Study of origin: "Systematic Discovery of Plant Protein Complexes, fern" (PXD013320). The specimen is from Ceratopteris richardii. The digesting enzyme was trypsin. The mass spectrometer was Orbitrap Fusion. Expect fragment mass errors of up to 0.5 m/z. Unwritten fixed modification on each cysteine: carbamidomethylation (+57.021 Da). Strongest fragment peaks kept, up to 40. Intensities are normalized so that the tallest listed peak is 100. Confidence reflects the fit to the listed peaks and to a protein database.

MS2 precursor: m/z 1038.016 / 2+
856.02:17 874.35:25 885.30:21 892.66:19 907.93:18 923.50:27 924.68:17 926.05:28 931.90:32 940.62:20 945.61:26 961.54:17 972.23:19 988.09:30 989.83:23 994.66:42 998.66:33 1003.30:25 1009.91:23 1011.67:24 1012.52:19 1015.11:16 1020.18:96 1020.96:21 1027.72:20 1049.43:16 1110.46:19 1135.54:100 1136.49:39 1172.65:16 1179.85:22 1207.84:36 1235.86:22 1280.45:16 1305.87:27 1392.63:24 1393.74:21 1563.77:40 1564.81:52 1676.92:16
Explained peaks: y7 (874.35) | y8 (961.54) | y10 (1135.54) | y13 (1392.63) | y15 (1563.77) | y16 (1676.92) | y18²⁺ (931.90) | b10 (940.62) | b10-NH3 (923.50) | b10-NH3 iso1 (924.68) | y10 iso1 (1136.49) | y13 iso1 (1393.74)
Call: VNANIGNSAVSSSIEEEVQK
Estimated confidence: 0.99
PTMs: none
Formula: C85H143N25O35
Precursor neutral mass: 2074.017 Da
Order not fixed by the main ion series: V1-N2, A3-N4, G6-N7, S8-V10, I14-K20